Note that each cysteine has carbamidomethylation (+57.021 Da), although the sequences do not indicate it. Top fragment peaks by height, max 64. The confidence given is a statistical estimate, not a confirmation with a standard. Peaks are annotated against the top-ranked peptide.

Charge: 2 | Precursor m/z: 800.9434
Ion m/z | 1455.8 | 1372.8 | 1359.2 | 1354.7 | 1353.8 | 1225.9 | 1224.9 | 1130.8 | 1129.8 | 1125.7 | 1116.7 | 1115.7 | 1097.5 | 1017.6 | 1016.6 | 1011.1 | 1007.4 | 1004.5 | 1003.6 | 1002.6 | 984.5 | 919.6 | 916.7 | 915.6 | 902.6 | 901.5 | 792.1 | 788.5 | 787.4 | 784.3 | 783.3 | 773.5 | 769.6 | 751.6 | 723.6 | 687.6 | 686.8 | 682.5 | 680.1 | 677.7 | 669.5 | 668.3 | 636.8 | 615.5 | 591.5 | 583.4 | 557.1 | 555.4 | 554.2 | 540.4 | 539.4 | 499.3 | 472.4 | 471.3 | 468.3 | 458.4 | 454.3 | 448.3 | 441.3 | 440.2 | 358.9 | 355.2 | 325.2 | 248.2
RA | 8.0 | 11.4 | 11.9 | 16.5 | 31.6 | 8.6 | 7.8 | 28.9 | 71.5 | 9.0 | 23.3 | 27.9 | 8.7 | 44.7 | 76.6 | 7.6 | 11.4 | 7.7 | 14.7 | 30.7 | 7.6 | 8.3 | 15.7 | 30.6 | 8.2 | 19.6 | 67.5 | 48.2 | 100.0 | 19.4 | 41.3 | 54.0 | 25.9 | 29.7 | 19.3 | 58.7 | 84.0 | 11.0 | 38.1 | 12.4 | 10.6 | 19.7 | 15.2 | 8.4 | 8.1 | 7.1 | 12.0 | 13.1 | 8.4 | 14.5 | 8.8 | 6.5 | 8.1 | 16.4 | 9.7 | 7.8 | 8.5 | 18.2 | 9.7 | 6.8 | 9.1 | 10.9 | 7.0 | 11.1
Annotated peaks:
248.2: y2 +TK
448.3: y4 +AE
591.5: y5 +E[+14.0157]
787.4: y7 +PV
915.6: y8 +K
458.4: y8²⁺
1016.6: y9 +T
1129.8: y10 +L
1372.8: y13 +SGV
686.8: y13²⁺
751.6: y14²⁺ +E
1224.9: b12
1353.8: b13 +E
355.2: b4-H2O
454.3: b5-H2O
1125.7: a11
792.1: p-H2O²⁺
788.5: y7 isotope
916.7: y8 isotope
1017.6: y9 isotope
1130.8: y10 isotope
1354.7: b13 isotope
Proposed peptide: VESGVLTKPVE[+14.0157]AETK (prob. 0.75)

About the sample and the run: The sample derives from Homo sapiens. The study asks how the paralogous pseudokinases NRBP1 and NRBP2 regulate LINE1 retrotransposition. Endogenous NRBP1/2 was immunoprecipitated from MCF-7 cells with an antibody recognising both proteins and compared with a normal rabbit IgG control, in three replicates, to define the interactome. Sample details: strain: MCF-7; material: cells; extract: immunoprecipitate, in-gel trypsin digest. Digestion enzyme: trypsin. Expect fragment mass errors of up to 0.5 m/z.